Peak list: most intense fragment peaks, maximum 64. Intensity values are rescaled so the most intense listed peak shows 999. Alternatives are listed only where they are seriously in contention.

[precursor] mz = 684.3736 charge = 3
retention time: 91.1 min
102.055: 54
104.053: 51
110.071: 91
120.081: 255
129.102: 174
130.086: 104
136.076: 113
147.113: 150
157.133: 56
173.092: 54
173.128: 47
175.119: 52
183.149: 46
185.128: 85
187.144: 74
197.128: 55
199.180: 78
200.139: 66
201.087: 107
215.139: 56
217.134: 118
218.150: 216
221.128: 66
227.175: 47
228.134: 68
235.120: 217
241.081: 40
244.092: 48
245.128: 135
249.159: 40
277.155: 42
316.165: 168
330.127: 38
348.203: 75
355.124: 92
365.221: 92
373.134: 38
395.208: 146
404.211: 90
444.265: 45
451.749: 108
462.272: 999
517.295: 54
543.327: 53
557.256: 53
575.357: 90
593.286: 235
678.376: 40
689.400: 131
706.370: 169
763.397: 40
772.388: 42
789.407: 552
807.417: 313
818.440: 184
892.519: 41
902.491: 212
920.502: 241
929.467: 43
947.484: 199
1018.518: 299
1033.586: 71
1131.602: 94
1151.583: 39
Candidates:
1. PHINMLTILAEENLPFAK (prob. 99%)
Molecular formula: C94H151N23O26S; Mass error: +3.3 ppm; Bond coverage: 15 of 17; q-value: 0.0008; Protein match: Pre-mRNA cleavage complex 2 protein Pcf11 (PCF11, O94913); Organism: Homo sapiens; Precursor neutral mass: 2050.099 Da; Residues the ladder does not order: P1-H2, N4-M5
Marked peaks:
102.06: E immonium
104.05: M immonium
110.07: H immonium
120.08: F immonium
129.10: y1-H2O
130.09: y1-NH3
147.11: y1
157.13: internal-LA-CO
173.09: internal-AE-CO
185.13: internal-LA
187.14: internal-LT-CO
197.13: internal-LT-H2O
199.18: internal-IL-CO
200.14: y2-H2O
201.09: internal-AE
215.14: internal-LT
217.13: internal-PF-CO
218.15: y2
227.18: internal-IL
228.13: internal-IN
235.12: b2
244.09: internal-EN
245.13: internal-PF
316.17: internal-PFA
330.13: internal-AEE
348.20: b3
355.12: internal-EEN-H2O
365.22: y3
373.13: internal-EEN
395.21: b7-H2O^2
404.21: b7^2
451.75: b8-H2O^2
462.27: y4
517.30: b9^2
575.36: y5
593.29: b5
678.38: a6
689.40: y6
706.37: b6
789.41: b7-H2O
807.42: b7
818.44: y7
902.49: b8-H2O
920.50: b8
929.47: y8-H2O
947.48: y8
1018.52: y9
1033.59: b9
1131.60: y10

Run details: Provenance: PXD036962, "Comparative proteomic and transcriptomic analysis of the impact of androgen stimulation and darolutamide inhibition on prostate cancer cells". Sample origin: Homo sapiens. Recorded for this sample: strain: VCaP; material: prostate cancer cell line. Digestion enzyme: trypsin. Data were collected with HCD fragmentation on Q Exactive Plus.